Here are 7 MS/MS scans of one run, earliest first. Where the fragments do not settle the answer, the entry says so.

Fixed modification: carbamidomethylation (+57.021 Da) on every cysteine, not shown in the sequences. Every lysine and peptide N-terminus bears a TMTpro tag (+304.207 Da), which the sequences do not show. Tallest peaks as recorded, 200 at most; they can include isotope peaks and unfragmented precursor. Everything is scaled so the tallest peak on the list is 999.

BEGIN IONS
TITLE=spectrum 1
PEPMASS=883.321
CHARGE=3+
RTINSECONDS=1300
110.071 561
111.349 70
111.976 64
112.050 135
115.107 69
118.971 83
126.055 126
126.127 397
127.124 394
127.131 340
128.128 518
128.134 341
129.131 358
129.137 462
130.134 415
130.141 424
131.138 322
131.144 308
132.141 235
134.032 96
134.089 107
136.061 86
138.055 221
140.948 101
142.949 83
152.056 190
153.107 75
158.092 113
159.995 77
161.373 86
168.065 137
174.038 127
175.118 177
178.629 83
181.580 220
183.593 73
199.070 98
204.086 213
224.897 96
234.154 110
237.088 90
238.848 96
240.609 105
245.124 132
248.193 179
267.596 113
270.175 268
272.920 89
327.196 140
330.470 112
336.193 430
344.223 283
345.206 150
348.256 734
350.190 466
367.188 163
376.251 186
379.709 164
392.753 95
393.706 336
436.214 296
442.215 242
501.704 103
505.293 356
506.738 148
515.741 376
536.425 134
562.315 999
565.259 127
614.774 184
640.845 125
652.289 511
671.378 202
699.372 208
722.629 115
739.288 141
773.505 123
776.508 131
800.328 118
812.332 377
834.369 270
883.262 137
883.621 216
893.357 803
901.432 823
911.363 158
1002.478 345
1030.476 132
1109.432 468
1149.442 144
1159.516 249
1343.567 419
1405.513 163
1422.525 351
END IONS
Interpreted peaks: {"110.071": "Imm-H", "126.127": "tag reporter", "127.124": "tag reporter", "127.131": "tag reporter", "128.128": "tag reporter", "128.134": "tag reporter", "129.131": "tag reporter", "129.137": "tag reporter", "130.134": "tag reporter", "130.141": "tag reporter", "131.138": "tag reporter", "131.144": "tag reporter", "132.141": "tag reporter", "158.092": "y1-NH3", "175.118": "y1", "245.124": "y2-NH3", "348.256": "a1", "350.190": "b4 2+", "376.251": "b1", "393.706": "b5 2+", "436.214": "y4", "442.215": "b6-H2O 2+", "505.293": "b2", "506.738": "b7-H2O 2+", "515.741": "b7 2+", "562.315": "b3", "565.259": "y5", "614.774": "b9-H3PO4 2+", "652.289": "y6", "671.378": "a4", "699.372": "b4", "893.357": "y9-H3PO4", "901.432": "b6", "1002.478": "a7", "1030.476": "b7", "1109.432": "y11-H3PO4", "1159.516": "b8", "1343.567": "b10-H3PO4"}
Peptide matches: {"AEGHSDEES(ph)DSEGS(ph)DSESSSR": "80%", "AEGHSDEES(ph)DS(ph)EGSDSESSSR": "15%"}
These differ only in where the modification sits.

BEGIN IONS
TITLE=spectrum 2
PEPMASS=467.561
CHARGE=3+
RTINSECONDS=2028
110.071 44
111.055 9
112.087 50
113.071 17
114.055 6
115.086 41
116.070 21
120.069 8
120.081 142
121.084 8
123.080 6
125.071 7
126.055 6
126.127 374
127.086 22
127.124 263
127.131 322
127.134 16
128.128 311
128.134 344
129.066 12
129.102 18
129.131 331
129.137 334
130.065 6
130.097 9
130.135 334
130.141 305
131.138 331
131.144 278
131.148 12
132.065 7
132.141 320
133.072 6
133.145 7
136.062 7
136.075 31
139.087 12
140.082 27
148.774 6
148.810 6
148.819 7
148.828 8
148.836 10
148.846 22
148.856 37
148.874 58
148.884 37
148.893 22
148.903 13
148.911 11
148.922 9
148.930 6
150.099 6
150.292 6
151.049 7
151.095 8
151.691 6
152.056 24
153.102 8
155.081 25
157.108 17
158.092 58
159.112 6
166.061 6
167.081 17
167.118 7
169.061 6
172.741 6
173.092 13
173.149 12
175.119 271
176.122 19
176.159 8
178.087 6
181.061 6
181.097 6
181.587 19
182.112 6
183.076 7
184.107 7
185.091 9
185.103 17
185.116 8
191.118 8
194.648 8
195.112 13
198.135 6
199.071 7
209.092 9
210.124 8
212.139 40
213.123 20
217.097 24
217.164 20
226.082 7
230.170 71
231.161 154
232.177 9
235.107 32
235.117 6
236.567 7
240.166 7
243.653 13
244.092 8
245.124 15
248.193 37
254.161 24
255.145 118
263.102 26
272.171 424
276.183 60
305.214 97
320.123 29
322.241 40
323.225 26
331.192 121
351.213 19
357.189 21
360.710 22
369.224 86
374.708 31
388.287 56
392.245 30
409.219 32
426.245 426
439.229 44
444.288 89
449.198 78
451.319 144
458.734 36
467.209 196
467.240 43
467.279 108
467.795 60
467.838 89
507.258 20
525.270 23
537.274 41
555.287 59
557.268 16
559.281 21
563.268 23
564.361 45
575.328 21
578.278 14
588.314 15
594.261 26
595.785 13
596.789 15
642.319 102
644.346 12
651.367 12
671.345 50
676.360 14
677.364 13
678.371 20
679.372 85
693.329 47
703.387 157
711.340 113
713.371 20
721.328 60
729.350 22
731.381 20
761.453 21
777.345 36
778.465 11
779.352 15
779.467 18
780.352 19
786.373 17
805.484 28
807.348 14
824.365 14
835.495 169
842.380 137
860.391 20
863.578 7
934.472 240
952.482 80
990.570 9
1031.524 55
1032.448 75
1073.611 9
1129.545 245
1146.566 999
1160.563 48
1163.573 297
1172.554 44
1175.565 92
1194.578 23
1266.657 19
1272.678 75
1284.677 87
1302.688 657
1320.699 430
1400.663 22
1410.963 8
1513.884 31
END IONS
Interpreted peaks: {"112.087": "Imm-R-NH3", "126.127": "tag reporter", "127.124": "tag reporter", "127.131": "tag reporter", "127.134": "tag reporter", "128.128": "tag reporter", "128.134": "tag reporter", "129.131": "tag reporter", "129.137": "tag reporter", "130.135": "tag reporter", "130.141": "tag reporter", "131.138": "tag reporter", "131.144": "tag reporter", "131.148": "tag reporter", "132.141": "tag reporter", "133.145": "tag reporter", "157.108": "y1-H2O", "158.092": "y1-NH3", "175.119": "y1", "176.122": "y1 iso1", "185.116": "y3 2+", "231.161": "b1 2+", "254.161": "y2-H2O", "255.145": "y2-NH3", "272.171": "y2", "305.214": "intact tag", "331.192": "b3-H3PO4 2+", "351.213": "y3-H2O", "369.224": "y3", "374.708": "b4-H3PO4 2+", "409.219": "y4-NH3", "426.245": "y4", "439.229": "b5-H3PO4 2+", "537.274": "y5-H2O", "555.287": "y5", "564.361": "a2", "575.328": "b2-NH3", "642.319": "y6", "711.340": "y7-H3PO4", "842.380": "y8-H3PO4", "934.472": "b6-H3PO4", "1031.524": "b7-H3PO4", "1032.448": "b6", "1400.663": "parent"}
Peptide matches: {"RMS(ph)SEGPPR": "99%"}

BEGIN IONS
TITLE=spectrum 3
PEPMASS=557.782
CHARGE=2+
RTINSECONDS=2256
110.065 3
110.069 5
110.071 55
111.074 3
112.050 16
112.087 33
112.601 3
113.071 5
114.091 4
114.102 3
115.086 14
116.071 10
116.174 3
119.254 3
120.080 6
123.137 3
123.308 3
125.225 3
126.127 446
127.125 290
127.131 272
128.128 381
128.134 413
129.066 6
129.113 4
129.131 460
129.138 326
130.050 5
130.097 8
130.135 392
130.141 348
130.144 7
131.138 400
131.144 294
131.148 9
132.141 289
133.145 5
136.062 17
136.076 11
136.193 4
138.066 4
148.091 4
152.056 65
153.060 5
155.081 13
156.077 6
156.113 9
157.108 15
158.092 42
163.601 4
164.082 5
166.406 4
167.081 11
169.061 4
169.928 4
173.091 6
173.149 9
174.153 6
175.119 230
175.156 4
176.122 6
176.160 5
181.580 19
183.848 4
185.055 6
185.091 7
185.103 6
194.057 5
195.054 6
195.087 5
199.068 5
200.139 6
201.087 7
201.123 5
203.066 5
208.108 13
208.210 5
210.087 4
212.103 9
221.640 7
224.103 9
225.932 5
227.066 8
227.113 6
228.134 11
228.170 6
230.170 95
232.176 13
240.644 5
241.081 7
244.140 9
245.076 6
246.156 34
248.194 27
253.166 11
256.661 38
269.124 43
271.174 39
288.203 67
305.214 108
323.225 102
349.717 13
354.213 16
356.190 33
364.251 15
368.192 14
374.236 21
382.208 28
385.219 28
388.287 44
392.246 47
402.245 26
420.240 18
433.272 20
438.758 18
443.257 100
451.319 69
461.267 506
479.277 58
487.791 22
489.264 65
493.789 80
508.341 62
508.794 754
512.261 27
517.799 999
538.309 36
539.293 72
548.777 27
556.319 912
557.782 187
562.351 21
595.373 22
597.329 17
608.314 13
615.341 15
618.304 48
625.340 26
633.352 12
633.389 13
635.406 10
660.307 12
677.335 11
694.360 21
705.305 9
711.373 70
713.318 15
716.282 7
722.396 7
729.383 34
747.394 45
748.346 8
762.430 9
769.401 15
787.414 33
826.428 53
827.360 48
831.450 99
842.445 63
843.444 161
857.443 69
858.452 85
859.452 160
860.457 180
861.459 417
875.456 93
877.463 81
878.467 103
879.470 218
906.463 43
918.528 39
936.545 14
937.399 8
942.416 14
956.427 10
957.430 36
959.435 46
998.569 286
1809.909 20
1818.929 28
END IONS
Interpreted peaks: {"112.087": "Imm-R-NH3", "126.127": "tag reporter", "127.125": "tag reporter", "127.131": "tag reporter", "128.128": "tag reporter", "128.134": "tag reporter", "129.113": "Imm-R", "129.131": "tag reporter", "129.138": "tag reporter", "130.135": "tag reporter", "130.141": "tag reporter", "130.144": "tag reporter", "131.138": "tag reporter", "131.144": "tag reporter", "131.148": "tag reporter", "132.141": "tag reporter", "133.145": "tag reporter", "157.108": "y1-H2O", "158.092": "y1-NH3", "175.119": "y1", "176.122": "y1 iso1", "269.124": "int. PGN", "271.174": "y2-NH3", "288.203": "y2", "305.214": "intact tag", "364.251": "a1", "382.208": "int. PGNL", "385.219": "y3-NH3", "392.246": "b1", "402.245": "y3", "461.267": "b2-H3PO4", "508.794": "parent-H3PO4 2+", "539.293": "y5-NH3", "548.777": "parent-H2O 2+", "557.782": "parent 2+", "615.341": "b4-H3PO4", "625.340": "y6-H3PO4", "705.305": "y6-H2O", "713.318": "b4", "729.383": "b5-H3PO4", "827.360": "b5"}
Peptide matches: {"SS(ph)PGNLR": "90%", "SS(ph)PGNIR": "10%"}
Mass alone cannot separate the I and L versions.

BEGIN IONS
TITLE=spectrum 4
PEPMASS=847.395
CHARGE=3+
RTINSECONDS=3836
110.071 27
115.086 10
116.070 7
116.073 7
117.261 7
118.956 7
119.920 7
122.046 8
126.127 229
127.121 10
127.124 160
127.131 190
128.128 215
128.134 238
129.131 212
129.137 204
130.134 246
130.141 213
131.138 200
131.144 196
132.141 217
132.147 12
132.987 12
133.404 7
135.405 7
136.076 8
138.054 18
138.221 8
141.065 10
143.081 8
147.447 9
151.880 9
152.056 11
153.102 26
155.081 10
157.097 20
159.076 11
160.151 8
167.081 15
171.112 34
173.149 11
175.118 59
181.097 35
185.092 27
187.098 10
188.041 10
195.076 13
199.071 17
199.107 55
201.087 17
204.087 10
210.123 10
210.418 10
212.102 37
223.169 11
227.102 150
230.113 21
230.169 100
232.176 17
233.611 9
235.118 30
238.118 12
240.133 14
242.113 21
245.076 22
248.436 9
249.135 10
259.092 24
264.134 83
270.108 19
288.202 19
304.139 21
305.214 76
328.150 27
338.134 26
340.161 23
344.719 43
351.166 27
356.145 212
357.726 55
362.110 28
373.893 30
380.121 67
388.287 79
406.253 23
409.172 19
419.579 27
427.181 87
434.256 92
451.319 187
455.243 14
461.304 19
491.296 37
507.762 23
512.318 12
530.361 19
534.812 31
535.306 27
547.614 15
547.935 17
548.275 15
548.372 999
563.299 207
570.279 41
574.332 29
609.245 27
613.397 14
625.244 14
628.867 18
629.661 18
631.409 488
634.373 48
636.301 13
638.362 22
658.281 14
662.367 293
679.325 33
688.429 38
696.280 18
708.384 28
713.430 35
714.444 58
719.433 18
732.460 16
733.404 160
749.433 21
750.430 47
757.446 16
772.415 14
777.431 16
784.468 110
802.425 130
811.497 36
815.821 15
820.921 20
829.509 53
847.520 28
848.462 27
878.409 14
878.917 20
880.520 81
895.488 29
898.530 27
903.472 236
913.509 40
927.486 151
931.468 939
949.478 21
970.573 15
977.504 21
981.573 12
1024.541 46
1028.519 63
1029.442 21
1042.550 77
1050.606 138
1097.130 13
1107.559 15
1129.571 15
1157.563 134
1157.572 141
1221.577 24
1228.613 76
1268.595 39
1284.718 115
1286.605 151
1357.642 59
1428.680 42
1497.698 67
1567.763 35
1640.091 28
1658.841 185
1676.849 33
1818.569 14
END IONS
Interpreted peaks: {"115.086": "int. AA-CO", "126.127": "tag reporter", "127.121": "tag reporter", "127.124": "tag reporter", "127.131": "tag reporter", "128.128": "tag reporter", "128.134": "tag reporter", "129.131": "tag reporter", "129.137": "tag reporter", "130.134": "tag reporter", "130.141": "tag reporter", "131.138": "tag reporter", "131.144": "tag reporter", "132.141": "tag reporter", "132.147": "tag reporter", "141.065": "int. AS-H2O", "143.081": "int. AA", "157.097": "int. SP-CO", "159.076": "int. AS", "167.081": "int. SP-H2O", "171.112": "int. VA", "181.097": "int. PT-H2O", "185.092": "int. SP", "199.107": "int. PT", "201.087": "int. EA", "212.102": "int. AAS-H2O", "227.102": "int. EP", "230.113": "int. AAS", "259.092": "int. EE", "305.214": "intact tag", "338.134": "int. EPE-H2O", "356.145": "int. EPE", "362.110": "int. PTT(ph)-H2O", "380.121": "int. PTT(ph)", "427.181": "int. PEEA", "434.256": "b1", "451.319": "y1", "455.243": "y5-H2O 2+", "507.762": "y6 2+", "530.361": "y2-H2O", "535.306": "a2", "548.372": "y2", "563.299": "b2", "631.409": "y3-H3PO4", "634.373": "a3", "662.367": "b3", "732.460": "y4-H3PO4", "733.404": "b4", "802.425": "b5-H3PO4", "829.509": "y5-H3PO4", "927.486": "y5", "931.468": "b6-H3PO4", "1028.519": "b7-H3PO4", "1029.442": "b6", "1157.563": "b8-H3PO4", "1286.605": "b9-H3PO4", "1357.642": "b10-H3PO4", "1428.680": "b11-H3PO4"}
Peptide matches: {"EEVAS(ph)EPEEAASPTT(ph)PK": "98%"}

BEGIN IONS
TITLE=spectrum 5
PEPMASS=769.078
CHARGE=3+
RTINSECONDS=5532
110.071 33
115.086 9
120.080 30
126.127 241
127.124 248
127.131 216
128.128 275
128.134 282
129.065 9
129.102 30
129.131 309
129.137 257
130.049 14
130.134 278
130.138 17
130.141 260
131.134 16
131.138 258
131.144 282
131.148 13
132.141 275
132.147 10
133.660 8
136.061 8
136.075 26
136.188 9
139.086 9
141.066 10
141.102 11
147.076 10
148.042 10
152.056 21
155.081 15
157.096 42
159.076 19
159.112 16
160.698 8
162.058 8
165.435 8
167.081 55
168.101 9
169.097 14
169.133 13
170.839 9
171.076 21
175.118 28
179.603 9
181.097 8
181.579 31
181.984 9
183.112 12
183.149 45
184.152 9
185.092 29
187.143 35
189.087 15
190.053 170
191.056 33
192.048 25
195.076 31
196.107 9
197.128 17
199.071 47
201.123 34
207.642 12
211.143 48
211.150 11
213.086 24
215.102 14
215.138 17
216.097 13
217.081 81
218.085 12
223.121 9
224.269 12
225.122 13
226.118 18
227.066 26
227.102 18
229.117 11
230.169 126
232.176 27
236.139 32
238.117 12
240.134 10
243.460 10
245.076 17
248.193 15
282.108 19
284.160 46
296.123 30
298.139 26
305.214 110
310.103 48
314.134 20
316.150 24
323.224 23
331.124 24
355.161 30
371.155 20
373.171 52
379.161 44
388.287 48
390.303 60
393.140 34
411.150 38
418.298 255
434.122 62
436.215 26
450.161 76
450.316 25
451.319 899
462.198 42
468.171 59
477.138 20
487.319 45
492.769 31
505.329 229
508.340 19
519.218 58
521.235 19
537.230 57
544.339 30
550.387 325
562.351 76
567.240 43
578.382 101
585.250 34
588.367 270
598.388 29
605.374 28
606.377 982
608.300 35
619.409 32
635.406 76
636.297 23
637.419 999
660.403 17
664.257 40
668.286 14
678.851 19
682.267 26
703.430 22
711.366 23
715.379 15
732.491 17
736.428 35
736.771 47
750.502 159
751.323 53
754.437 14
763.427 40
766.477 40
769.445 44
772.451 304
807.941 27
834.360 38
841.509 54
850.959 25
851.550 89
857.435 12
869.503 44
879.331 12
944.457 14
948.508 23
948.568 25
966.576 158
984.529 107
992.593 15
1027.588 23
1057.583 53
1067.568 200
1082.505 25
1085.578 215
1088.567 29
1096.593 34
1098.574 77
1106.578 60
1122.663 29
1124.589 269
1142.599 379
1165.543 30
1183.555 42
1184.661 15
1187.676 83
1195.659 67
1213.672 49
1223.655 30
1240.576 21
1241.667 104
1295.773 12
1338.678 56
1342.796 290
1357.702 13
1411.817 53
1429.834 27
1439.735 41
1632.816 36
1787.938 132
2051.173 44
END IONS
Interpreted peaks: {"126.127": "tag reporter", "127.124": "tag reporter", "127.131": "tag reporter", "128.128": "tag reporter", "128.134": "tag reporter", "129.102": "int. GV-CO", "129.131": "tag reporter", "129.137": "tag reporter", "130.134": "tag reporter", "130.138": "tag reporter", "130.141": "tag reporter", "131.134": "tag reporter", "131.138": "tag reporter", "131.144": "tag reporter", "131.148": "tag reporter", "132.141": "tag reporter", "132.147": "tag reporter", "141.066": "int. TG-H2O", "157.096": "int. GV", "159.076": "int. TG", "171.076": "int. ST-H2O", "183.112": "int. IS-H2O", "185.092": "int. PD-CO", "187.143": "int. TI-CO", "189.087": "int. ST", "197.128": "int. TI-H2O", "199.071": "int. DT-H2O", "201.123": "int. IS", "213.086": "int. PD", "215.102": "int. VD", "215.138": "int. TI", "217.081": "int. DT", "218.085": "int. DT iso1", "296.123": "int. PDT-H2O", "298.139": "int. VDT-H2O", "305.214": "intact tag", "314.134": "int. PDT", "316.150": "int. VDT", "371.155": "int. PDTG", "373.171": "int. DTGV", "390.303": "a1", "418.298": "b1", "451.319": "y1", "477.138": "int. PS(ph)PD", "487.319": "b2-H2O", "505.329": "b2", "550.387": "y2", "578.382": "a3", "585.250": "int. PDTGVD", "588.367": "b3-H2O", "606.377": "b3", "619.409": "y3-H2O", "637.419": "y3", "703.430": "b4", "732.491": "y4-H2O", "750.502": "y4", "772.451": "b5-H3PO4", "851.550": "y5", "869.503": "b6-H3PO4", "944.457": "y15 2+", "948.568": "y6-H2O", "966.576": "y6", "984.529": "b7-H3PO4", "1082.505": "b7", "1085.578": "b8-H3PO4", "1122.663": "y8", "1142.599": "b9-H3PO4", "1165.543": "b8-H2O", "1183.555": "b8", "1240.576": "b9", "1241.667": "b10-H3PO4"}
Peptide matches: {"LSTPS(ph)PDTGVDTISVK": "99%"}

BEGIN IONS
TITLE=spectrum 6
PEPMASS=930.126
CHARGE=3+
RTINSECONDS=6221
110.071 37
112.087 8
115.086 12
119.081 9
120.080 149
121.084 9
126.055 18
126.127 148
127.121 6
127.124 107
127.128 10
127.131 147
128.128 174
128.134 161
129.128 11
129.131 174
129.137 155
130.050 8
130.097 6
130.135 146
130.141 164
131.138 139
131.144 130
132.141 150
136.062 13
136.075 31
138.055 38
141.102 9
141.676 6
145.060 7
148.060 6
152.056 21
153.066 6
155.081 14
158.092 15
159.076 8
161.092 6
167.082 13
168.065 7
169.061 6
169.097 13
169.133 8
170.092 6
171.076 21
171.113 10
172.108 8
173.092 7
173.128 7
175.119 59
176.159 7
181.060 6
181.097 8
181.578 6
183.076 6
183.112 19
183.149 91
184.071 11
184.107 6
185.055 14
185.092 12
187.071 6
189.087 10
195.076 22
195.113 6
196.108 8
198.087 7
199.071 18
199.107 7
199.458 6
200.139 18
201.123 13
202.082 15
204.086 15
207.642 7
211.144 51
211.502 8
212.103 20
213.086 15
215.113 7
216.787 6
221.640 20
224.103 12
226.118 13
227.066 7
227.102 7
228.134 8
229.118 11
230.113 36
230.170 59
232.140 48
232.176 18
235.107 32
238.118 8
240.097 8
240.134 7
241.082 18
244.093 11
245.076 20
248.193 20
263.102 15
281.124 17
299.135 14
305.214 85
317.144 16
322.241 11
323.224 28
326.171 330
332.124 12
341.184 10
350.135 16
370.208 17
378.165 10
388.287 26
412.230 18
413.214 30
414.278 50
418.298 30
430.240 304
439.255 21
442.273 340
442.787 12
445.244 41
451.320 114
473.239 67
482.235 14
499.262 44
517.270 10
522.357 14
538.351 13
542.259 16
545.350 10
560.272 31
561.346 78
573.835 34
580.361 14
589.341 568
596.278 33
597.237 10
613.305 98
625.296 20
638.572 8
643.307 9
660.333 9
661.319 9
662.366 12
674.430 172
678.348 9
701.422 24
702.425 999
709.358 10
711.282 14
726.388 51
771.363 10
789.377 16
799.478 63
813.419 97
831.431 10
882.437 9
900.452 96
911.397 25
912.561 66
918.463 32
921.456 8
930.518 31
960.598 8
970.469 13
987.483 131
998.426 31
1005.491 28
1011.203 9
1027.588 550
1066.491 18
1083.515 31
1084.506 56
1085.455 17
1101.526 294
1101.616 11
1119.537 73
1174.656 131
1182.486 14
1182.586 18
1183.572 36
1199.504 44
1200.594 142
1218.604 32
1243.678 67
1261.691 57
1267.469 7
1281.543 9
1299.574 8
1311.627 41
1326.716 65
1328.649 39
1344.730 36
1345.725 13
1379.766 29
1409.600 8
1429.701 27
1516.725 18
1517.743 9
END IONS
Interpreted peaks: {"110.071": "Imm-H", "112.087": "Imm-R-NH3", "120.080": "Imm-F", "121.084": "Imm-F iso1", "126.127": "tag reporter", "127.121": "tag reporter", "127.124": "tag reporter", "127.128": "tag reporter", "127.131": "tag reporter", "128.128": "tag reporter", "128.134": "tag reporter", "129.128": "tag reporter", "129.131": "tag reporter", "129.137": "tag reporter", "130.135": "tag reporter", "130.141": "tag reporter", "131.138": "tag reporter", "131.144": "tag reporter", "132.141": "tag reporter", "158.092": "y1-NH3", "159.076": "int. TG", "161.092": "int. ST-CO", "171.076": "int. ST-H2O", "171.113": "int. PT-CO", "173.128": "int. SL-CO", "175.119": "y1", "181.097": "int. PT-H2O", "183.112": "int. SL-H2O", "183.149": "int. LP-CO", "184.071": "int. NS-H2O", "189.087": "int. ST", "199.107": "int. PT", "200.139": "int. QV-CO", "201.123": "int. SL", "202.082": "int. NS", "211.144": "int. LP", "212.103": "int. TQ-H2O", "215.113": "y2-NH3", "221.640": "b1 2+", "228.134": "int. QV", "229.118": "int. LD", "230.113": "int. TQ", "232.140": "y2", "235.107": "int. FS", "263.102": "int. DF", "299.135": "int. STQ-H2O", "305.214": "intact tag", "317.144": "int. STQ", "326.171": "int. PLD", "332.124": "int. DFS-H2O", "350.135": "int. DFS", "412.230": "y4-H2O", "413.214": "y4-NH3", "414.278": "a1", "430.240": "y4", "439.255": "int. LPLD", "442.273": "b1", "473.239": "int. PLDF", "499.262": "y5-H3PO4", "560.272": "int. PLDFS", "561.346": "a2", "589.341": "b2", "597.237": "y5", "613.305": "y6-H3PO4", "661.319": "int. PLDFST", "674.430": "a3", "702.425": "b3", "711.282": "y6", "726.388": "y7-H3PO4", "799.478": "b4", "813.419": "y8-H3PO4", "900.452": "y9-H3PO4", "911.397": "y8", "912.561": "b5", "987.483": "y10-H3PO4", "998.426": "y9", "1027.588": "b6", "1085.455": "y10", "1101.526": "y11-H3PO4", "1174.656": "b7", "1182.486": "y11-NH3", "1199.504": "y11", "1200.594": "y12-H3PO4", "1243.678": "b8-H2O", "1261.691": "b8", "1281.543": "y12-NH3", "1328.649": "y13-H3PO4", "1344.730": "b9-H2O", "1345.725": "b9-H2O iso1", "1409.600": "y13-NH3", "1429.701": "y14-H3PO4", "1516.725": "y15-H3PO4"}
Peptide matches: {"HFLPLDFSTQVNSSSLNS(ph)PTGR": "99%"}

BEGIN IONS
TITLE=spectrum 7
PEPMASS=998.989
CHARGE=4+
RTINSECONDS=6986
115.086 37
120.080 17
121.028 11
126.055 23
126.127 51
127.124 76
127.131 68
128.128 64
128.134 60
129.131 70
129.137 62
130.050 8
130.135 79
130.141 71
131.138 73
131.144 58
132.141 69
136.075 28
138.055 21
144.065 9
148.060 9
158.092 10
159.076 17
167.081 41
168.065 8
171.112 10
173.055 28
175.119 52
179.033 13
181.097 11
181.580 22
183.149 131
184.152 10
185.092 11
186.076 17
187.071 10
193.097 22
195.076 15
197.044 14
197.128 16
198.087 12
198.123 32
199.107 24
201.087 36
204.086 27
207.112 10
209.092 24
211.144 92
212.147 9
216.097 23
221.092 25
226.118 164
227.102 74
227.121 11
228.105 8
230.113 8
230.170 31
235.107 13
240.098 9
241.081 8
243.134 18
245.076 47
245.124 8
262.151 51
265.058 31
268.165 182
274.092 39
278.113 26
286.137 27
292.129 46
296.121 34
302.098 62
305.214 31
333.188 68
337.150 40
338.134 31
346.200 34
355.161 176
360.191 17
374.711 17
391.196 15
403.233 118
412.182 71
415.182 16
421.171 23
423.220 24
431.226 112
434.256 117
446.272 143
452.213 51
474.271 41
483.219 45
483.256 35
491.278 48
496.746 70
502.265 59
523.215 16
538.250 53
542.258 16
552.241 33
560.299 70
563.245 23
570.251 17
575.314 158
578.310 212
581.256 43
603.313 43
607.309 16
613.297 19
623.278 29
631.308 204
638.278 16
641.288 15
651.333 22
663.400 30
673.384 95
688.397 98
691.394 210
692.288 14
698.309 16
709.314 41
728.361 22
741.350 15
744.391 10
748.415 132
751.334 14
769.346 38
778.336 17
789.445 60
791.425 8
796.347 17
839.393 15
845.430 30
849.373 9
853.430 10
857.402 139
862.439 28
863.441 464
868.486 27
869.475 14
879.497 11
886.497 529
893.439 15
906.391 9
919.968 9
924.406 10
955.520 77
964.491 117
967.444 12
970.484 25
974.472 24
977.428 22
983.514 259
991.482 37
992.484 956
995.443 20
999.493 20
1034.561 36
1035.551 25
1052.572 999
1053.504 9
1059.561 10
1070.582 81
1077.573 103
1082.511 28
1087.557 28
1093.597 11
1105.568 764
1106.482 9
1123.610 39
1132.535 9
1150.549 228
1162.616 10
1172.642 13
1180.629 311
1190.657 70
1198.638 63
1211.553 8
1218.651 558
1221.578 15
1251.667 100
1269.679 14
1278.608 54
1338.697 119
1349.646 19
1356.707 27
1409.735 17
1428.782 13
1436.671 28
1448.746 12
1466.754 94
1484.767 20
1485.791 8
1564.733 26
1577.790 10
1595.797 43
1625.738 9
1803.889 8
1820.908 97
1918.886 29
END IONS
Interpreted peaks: {"126.127": "tag reporter", "127.124": "tag reporter", "127.131": "tag reporter", "128.128": "tag reporter", "128.134": "tag reporter", "129.131": "tag reporter", "129.137": "tag reporter", "130.135": "tag reporter", "130.141": "tag reporter", "131.138": "tag reporter", "131.144": "tag reporter", "132.141": "tag reporter", "136.075": "Imm-Y", "158.092": "y1-NH3", "159.076": "int. AS", "171.112": "int. LG", "173.055": "int. GD", "175.119": "y1", "181.097": "int. PT-H2O", "183.149": "int. LP-CO", "184.152": "int. LP-CO iso1", "187.071": "int. EG", "193.097": "int. GY-CO", "198.087": "int. GAS-H2O", "198.123": "int. PQ-CO", "199.107": "int. PT", "201.087": "int. AE", "207.112": "int. YA-CO", "209.092": "int. EP-H2O", "211.144": "int. LP", "212.147": "int. LP iso1", "216.097": "int. GAS", "221.092": "int. GY", "226.118": "int. PQ", "227.102": "int. EP", "227.121": "int. PQ iso1", "228.105": "int. EP iso1", "230.113": "int. ASA", "235.107": "int. YA", "243.134": "int. EL", "245.076": "int. DE", "245.124": "y2-NH3", "262.151": "y2", "265.058": "int. PS(ph)", "268.165": "int. PLG", "286.137": "int. LGD", "292.129": "int. GYA", "302.098": "int. GDE", "305.214": "intact tag", "333.188": "y3", "337.150": "int. EPQ-H2O", "355.161": "int. EPQ", "412.182": "int. PQEG", "415.182": "int. LGDE", "421.171": "int. GYAE", "431.226": "int. PLGY", "434.256": "b1", "446.272": "y4", "452.213": "int. PEPQ", "483.219": "int. PQEGA", "491.278": "b2", "502.265": "int. PLGYA", "560.299": "b3-H2O", "570.251": "int. PQEGAS", "575.314": "y5", "578.310": "b3", "581.256": "int. PEPQE", "631.308": "int. PLGYAE", "638.278": "int. PEPQEG", "663.400": "a4", "673.384": "b4-H2O", "688.397": "y6", "691.394": "b4", "748.415": "b5", "789.445": "y7", "845.430": "b6-H2O", "862.439": "y18-H3PO4 2+", "863.441": "b6", "868.486": "y8-H2O", "869.475": "y8-NH3", "886.497": "y8", "955.520": "y9-H3PO4", "964.491": "a7", "974.472": "b7-H2O", "992.484": "b7", "1052.572": "y10-H3PO4", "1053.504": "y9", "1077.573": "a8", "1087.557": "b8-H2O", "1105.568": "b8", "1123.610": "y11-H3PO4", "1132.535": "y10-H2O", "1150.549": "y10", "1180.629": "y12-H3PO4", "1190.657": "a9", "1218.651": "b9", "1221.578": "y11", "1251.667": "y13-H3PO4", "1278.608": "y12", "1338.697": "y14-H3PO4", "1349.646": "y13", "1409.735": "y15-H3PO4", "1428.782": "b11", "1436.671": "y14", "1466.754": "y16-H3PO4", "1564.733": "y16", "1595.797": "y17-H3PO4", "1820.908": "y19-H3PO4", "1918.886": "y19"}
Peptide matches: {"EGSLGDELLPLGYAEPEPQEGASAGAPS(ph)PTLELASR": "99%"}

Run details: The sample was prepared from Mus musculus. Enzymatic digestion was performed using trypsin. The experiment used Orbitrap Fusion Lumos as its mass spectrometer.